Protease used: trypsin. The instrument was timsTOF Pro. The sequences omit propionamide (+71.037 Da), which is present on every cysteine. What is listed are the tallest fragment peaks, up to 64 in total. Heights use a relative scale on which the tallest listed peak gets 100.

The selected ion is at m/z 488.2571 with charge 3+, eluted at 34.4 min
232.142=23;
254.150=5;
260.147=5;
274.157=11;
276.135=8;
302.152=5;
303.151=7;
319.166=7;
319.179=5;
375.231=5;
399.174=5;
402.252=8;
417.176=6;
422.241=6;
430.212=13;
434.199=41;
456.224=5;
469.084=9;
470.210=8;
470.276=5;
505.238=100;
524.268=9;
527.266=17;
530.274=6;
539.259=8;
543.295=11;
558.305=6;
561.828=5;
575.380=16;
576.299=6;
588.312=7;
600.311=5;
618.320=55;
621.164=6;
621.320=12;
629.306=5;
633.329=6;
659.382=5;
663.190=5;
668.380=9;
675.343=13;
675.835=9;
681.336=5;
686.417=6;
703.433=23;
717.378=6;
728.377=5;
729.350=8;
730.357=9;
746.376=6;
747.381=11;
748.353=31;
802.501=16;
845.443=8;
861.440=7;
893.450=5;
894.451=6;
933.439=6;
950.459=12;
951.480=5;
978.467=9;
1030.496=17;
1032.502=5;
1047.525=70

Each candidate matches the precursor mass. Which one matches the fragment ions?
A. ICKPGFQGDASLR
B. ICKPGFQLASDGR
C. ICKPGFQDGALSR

B

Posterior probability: 0.99
Labelled peaks:
232.142: y2
260.147: a2
276.135: internal FQ
302.152: internal PGF
303.151: internal CK
417.176: y4-17
430.212: internal PGFQ
434.199: y4
505.238: y5
524.268: y10^2
543.295: internal PGFQL
588.312: y11^2
600.311: y6-18
618.320: y6
675.343: y12^2
717.378: b6
728.377: y7-18
729.350: y7-17
746.376: y7
845.443: b7
893.450: y8
933.439: y9-17
950.459: y9
1030.496: y10-17
1047.525: y10